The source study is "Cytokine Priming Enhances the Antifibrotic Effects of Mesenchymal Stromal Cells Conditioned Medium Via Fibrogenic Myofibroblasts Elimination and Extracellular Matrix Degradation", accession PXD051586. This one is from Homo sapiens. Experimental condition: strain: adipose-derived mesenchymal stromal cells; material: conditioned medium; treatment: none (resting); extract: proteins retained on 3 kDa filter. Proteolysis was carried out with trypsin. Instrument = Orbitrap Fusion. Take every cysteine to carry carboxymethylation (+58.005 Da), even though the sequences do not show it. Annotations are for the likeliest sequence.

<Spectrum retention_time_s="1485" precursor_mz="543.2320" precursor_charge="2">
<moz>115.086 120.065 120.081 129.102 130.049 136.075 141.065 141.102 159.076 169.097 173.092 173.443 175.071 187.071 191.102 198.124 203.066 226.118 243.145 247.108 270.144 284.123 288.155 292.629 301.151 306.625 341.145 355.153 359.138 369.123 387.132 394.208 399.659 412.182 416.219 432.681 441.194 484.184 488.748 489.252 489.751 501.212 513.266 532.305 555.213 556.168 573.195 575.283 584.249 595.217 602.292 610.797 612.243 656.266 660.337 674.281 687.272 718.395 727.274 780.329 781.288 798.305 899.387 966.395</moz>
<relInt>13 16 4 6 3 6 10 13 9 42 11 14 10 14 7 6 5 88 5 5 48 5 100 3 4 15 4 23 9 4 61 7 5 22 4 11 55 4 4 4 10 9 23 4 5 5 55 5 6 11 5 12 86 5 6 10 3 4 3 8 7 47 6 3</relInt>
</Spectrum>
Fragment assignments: 120.065 y1 +T | 191.102 y2 +A | 288.155 y3 +P | 513.266 y5 +PQ | 674.281 y6 +C | 899.387 y8 +PQ | 187.071 b2 +AD | 284.123 b3 +P | 412.182 b4 +Q | 573.195 b5 +C | 798.305 b7 +PQ | 966.395 b9 +PA | 173.092 y2-18 | 270.144 y3-18 | 656.266 y6-18 | 556.168 b5-17 | 159.076 a2 | 341.145 int. DPQ | 387.132 int. PQC | 394.208 int. PQPA | 484.184 int. PQCP | 612.243 int. PQCPQ
Best match: ADPQCPQPAT
Reliability: almost certain, 99%
Could also be: nothing close
Share of listed intensity explained: 54%; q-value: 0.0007; From protein: Complement C3 (C3, Q2UVX4); Residues: 656-665; Taxon: Bos taurus; Peptide ends: one end was not made by the enzyme; Stretches of unproven order: A1-D2, P6-Q7